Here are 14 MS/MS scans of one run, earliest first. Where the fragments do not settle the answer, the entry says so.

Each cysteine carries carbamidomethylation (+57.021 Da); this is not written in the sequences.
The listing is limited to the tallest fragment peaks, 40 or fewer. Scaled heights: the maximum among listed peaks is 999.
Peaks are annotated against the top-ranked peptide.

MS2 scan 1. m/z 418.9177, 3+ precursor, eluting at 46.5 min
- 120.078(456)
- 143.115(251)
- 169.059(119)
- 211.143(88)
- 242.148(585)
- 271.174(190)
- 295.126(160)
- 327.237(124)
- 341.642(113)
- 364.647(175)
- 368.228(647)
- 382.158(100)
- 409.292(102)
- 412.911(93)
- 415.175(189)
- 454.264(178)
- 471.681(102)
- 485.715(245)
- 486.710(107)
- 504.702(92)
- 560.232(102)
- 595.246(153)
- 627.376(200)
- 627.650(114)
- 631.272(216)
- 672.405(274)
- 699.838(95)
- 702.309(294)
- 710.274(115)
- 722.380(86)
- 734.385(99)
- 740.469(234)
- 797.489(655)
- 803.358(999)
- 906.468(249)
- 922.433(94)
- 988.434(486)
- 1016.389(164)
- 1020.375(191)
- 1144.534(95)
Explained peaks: 412.911 is parent-H2O 3+
Top candidate: KAVDLGLTVNPK - about even

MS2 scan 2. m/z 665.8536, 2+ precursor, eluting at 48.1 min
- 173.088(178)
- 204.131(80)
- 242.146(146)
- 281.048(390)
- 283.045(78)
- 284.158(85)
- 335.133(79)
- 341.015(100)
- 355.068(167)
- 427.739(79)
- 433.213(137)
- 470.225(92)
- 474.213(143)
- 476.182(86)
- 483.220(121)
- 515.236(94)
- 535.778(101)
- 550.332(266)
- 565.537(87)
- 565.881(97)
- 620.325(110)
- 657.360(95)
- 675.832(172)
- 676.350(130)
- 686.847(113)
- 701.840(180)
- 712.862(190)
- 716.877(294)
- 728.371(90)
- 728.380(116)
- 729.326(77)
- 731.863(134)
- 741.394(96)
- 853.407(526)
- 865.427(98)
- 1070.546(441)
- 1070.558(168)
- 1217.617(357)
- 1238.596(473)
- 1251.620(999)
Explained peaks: 741.394 is y7, 427.739 is y8 2+, 1070.546 is y10, 535.778 is y10 2+, 1217.617 is y11
Top candidate: IFSEIDHSIAAK - highly likely

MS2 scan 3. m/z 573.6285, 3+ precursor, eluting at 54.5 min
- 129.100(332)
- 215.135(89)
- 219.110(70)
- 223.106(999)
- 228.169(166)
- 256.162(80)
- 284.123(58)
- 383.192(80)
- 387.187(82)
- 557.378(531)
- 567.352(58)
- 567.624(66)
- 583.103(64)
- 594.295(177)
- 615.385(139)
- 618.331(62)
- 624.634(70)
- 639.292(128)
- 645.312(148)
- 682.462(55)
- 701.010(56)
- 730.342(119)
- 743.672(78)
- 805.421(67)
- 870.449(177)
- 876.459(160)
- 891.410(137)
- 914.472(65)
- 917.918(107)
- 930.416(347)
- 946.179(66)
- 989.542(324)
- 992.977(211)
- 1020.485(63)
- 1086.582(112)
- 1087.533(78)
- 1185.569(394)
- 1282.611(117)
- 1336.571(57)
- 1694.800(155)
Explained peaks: 805.421 is y7, 876.459 is y8, 989.542 is y9, 219.110 is b2, 730.342 is b7, 914.472 is b9, 567.624 is parent-H2O 3+
Top candidate: FAEPDAVLATNTSNIR - highly likely

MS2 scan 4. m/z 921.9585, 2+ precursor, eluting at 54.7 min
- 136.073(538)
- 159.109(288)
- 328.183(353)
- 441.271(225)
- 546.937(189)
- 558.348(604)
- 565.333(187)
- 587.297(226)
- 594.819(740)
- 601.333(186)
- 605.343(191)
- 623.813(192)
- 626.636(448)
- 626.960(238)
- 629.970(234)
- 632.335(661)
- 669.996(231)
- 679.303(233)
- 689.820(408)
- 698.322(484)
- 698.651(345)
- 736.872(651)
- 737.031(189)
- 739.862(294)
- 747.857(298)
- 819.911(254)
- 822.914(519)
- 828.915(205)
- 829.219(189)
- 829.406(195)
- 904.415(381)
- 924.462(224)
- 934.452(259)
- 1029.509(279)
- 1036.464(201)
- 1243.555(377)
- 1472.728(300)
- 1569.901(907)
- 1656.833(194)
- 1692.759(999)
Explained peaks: 632.335 is y6, 1472.728 is y14, 736.872 is y14 2+, 1656.833 is y16, 828.915 is y16 2+, 819.911 is y16-H2O 2+
Top candidate: SVPSPDEDVATISVEAAR - about even

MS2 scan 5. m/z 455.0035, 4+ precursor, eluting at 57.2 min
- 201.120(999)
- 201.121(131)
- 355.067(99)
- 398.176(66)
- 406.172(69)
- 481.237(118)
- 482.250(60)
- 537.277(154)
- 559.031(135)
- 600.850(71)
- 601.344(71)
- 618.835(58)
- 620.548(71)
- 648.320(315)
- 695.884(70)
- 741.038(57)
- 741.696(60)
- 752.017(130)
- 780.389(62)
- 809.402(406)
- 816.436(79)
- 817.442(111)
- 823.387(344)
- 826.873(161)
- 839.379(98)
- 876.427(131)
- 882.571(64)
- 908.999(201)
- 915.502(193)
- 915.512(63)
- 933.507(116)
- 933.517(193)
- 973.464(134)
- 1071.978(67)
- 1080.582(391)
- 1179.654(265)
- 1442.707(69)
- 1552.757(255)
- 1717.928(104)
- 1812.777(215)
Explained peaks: 1717.928 is y14, 908.999 is parent 2+
Top candidate: VAEKPLFEFINEKPR - about even

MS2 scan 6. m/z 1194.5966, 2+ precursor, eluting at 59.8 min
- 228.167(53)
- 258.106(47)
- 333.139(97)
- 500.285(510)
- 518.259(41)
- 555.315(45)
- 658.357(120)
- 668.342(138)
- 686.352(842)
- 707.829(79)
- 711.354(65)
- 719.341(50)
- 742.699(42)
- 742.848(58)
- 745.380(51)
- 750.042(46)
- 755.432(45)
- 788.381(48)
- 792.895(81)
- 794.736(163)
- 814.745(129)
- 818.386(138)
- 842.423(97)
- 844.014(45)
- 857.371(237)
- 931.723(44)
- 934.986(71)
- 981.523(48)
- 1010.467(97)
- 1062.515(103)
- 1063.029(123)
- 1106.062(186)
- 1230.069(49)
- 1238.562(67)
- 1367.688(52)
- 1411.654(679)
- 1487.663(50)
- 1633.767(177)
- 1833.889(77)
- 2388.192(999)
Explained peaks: 1010.467 is y9, 1633.767 is y17, 1833.889 is y19, 555.315 is b5, 755.432 is b7, 2388.192 is parent
Top candidate: VDINITVGGPQGGGIDTSSNMISR - about even

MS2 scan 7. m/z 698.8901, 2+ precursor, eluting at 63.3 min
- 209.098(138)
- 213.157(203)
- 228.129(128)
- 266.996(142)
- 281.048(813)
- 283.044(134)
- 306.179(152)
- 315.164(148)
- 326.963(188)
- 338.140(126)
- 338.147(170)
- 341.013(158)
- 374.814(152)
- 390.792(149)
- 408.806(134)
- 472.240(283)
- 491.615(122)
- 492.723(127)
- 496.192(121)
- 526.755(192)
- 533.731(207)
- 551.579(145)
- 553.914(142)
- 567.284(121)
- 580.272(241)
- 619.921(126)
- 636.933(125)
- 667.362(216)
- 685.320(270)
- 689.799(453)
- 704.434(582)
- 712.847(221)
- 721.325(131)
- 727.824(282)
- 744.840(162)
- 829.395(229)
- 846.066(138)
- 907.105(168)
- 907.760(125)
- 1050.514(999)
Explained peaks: 704.434 is y6, 338.147 is b3, 580.272 is b5
Top candidate: AHELEIPVIFTK - highly likely

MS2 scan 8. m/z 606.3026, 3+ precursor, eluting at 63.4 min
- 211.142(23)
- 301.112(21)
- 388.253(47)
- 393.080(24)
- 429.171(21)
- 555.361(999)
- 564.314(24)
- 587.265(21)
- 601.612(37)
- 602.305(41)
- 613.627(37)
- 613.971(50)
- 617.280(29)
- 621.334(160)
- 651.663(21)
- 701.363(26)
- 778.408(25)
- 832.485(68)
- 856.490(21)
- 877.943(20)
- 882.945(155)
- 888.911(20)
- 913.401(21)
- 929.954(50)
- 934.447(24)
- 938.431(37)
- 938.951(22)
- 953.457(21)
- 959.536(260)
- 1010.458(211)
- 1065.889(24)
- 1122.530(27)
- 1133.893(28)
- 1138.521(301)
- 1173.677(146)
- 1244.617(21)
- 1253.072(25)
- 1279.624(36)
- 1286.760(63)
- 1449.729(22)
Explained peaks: 778.408 is y6, 1279.624 is y11, 1449.729 is y13
Top candidate: APQAGLSGEDIDFIVER - about even

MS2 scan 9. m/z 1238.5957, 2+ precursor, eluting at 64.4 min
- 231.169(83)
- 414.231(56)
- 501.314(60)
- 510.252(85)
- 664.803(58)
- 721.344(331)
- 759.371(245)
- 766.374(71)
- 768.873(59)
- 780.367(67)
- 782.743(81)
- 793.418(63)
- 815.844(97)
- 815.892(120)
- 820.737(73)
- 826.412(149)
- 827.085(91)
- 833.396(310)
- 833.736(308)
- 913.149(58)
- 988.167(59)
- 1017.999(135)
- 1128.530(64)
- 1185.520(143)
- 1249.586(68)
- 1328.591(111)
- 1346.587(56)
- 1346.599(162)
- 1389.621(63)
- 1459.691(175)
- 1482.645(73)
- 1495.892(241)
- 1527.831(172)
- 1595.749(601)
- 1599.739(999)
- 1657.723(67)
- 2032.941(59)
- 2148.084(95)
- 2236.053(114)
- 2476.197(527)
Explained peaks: 1185.520 is y10, 1389.621 is y12, 2476.197 is parent
Top candidate: YVVIDNGNVIGFTDTYQEATEK - about even

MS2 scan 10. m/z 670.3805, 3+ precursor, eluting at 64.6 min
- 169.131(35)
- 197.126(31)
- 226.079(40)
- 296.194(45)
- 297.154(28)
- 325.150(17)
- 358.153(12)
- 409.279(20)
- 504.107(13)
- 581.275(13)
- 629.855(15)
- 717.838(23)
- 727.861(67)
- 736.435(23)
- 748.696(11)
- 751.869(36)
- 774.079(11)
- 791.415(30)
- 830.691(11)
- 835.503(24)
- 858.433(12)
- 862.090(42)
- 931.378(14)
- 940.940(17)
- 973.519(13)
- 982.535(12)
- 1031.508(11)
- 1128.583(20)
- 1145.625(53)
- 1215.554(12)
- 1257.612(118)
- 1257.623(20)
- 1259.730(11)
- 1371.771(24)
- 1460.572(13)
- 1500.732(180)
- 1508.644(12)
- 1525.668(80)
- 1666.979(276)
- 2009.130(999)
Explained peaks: 973.519 is y8, 1145.625 is y10, 629.855 is y11 2+, 1371.771 is y12, 1666.979 is y15, 1128.583 is y10-NH3, 226.079 is b2-H2O, 325.150 is b3-H2O, 2009.130 is parent
Top candidate: ENVPVVIITADKDLNQIK - highly likely

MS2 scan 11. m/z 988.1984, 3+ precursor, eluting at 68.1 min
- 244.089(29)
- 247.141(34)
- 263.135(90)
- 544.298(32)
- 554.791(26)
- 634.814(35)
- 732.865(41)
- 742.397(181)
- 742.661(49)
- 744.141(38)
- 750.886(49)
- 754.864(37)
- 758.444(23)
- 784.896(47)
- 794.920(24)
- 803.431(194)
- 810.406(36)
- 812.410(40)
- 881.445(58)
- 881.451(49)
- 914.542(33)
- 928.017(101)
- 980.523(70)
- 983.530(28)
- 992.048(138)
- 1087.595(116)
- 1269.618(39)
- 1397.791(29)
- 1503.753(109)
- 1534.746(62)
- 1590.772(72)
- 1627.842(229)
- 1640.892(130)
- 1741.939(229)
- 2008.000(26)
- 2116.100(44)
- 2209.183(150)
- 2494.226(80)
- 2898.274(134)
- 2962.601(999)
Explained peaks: 1397.791 is y12, 1640.892 is y15, 1741.939 is y16, 928.017 is y17 2+, 992.048 is y18 2+, 244.089 is b2, 810.406 is b8, 881.445 is b9, 980.523 is b10, 554.791 is b11 2+, 983.530 is y18-NH3 2+, 2962.601 is parent
Top candidate: NEKPVGANAVQITGGEPTIRDDILDVIK - highly likely

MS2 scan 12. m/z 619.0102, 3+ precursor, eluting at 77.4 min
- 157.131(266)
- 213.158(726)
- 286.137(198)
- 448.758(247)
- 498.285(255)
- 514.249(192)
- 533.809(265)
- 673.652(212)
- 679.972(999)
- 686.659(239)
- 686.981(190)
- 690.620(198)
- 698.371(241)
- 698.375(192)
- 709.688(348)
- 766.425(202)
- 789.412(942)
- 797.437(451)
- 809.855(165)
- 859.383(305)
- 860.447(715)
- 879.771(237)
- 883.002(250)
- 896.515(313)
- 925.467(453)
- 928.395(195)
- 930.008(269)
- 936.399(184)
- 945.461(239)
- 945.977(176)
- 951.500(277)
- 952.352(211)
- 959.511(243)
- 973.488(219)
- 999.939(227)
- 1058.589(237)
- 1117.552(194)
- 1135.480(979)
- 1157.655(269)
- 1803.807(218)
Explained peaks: 789.412 is y7, 860.447 is y8, 959.511 is y9, 1058.589 is y10, 1157.655 is y11, 698.371 is b7, 797.437 is b8, 896.515 is b9, 157.131 is a2
Top candidate: ALGEDLVVVVATDLNAQK - highly likely

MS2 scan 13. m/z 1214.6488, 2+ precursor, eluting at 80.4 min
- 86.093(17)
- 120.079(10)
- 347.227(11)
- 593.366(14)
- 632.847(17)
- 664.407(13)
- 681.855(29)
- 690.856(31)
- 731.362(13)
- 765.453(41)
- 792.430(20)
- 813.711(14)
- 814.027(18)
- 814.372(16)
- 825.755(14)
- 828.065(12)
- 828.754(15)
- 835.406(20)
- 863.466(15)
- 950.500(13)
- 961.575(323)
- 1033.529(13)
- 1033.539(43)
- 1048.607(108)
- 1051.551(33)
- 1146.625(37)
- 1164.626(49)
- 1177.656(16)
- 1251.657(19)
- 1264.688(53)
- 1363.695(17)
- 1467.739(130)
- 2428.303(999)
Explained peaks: 347.227 is y3, 593.366 is y5, 664.407 is y6, 765.453 is y7, 961.575 is y9, 1048.607 is y10, 1177.656 is y11, 1264.688 is y12, 632.847 is y12 2+, 792.430 is b7, 863.466 is b8, 950.500 is b9, 1051.551 is b10, 1164.626 is b11, 1251.657 is b12, 690.856 is b13 2+, 1467.739 is b14, 1033.529 is b10-H2O, 1146.625 is b11-H2O, 681.855 is b13-H2O 2+, 2428.303 is parent, 120.079 is imm. F
Top candidate: VDLVDHIASTISESPVTAFVSIK - almost certain

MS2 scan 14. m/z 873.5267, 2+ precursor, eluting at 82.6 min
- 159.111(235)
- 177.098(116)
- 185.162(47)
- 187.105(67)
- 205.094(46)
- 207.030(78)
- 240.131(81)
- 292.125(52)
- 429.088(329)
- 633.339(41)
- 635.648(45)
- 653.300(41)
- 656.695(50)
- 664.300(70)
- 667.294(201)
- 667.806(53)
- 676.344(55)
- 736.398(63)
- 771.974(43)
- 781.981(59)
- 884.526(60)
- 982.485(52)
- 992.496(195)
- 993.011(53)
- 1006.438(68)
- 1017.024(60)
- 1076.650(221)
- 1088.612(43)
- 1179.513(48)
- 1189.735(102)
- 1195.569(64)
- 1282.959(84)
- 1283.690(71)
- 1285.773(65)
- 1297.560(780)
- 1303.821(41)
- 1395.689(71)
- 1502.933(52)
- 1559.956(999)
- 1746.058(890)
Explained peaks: 1076.650 is y10, 1189.735 is y11, 1502.933 is y14, 1559.956 is y15, 771.974 is y15-NH3 2+, 159.111 is a2, 1746.058 is parent
Top candidate: SVGTVILGFVLNGTLKK - highly likely

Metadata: Species of origin: Cuniculiplasma divulgatum. Sample details: strain: S5 (JCM 30642T); material: cells; medium: modified DSMZ medium 88. Protease used: trypsin.